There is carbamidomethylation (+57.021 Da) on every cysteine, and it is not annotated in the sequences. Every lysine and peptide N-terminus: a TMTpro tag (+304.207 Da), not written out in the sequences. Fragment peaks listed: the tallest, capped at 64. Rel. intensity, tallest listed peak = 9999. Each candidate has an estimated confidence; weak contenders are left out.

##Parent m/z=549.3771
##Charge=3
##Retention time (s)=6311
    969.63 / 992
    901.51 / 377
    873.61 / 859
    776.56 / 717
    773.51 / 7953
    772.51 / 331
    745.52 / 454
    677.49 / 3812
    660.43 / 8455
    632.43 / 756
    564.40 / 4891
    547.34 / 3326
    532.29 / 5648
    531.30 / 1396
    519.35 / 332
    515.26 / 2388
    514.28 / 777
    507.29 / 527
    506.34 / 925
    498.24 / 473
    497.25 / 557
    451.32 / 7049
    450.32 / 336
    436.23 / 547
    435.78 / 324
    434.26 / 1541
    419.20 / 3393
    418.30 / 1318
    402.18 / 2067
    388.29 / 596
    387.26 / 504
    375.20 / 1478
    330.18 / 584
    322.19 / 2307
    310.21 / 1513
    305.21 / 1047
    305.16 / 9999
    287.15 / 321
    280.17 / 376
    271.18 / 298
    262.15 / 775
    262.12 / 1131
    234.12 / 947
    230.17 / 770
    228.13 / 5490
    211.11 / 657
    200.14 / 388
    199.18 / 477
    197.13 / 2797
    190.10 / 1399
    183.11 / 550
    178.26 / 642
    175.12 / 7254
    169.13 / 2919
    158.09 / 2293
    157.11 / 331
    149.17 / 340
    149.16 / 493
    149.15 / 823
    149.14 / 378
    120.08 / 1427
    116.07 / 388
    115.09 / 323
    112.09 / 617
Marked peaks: y1 451.32; y2 564.40; y3 677.49; y4 776.56; y5 873.61; b1 434.26; b2 547.34; b3 660.43; b4 773.51; b6 969.63; a2 519.35; a3 632.43; a4 745.52; internal-LPV 310.21; cleaved tag 305.21
Putative IDs:
- ELLLPVLIK (confident, 99%)
Mods: only the fixed ones; Elemental formula: C67[13C]14H142N12[15N]4O18; Cleavages seen: 8 of 8; Observed mass: 1645.109 Da

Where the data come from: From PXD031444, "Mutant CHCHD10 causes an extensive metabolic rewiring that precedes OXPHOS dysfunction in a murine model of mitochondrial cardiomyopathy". Organism(s): Mus musculus. Sample conditions: material: heart. Digestion protease: trypsin. Spectra were acquired by HCD fragmentation; the instrument was Orbitrap Fusion Lumos.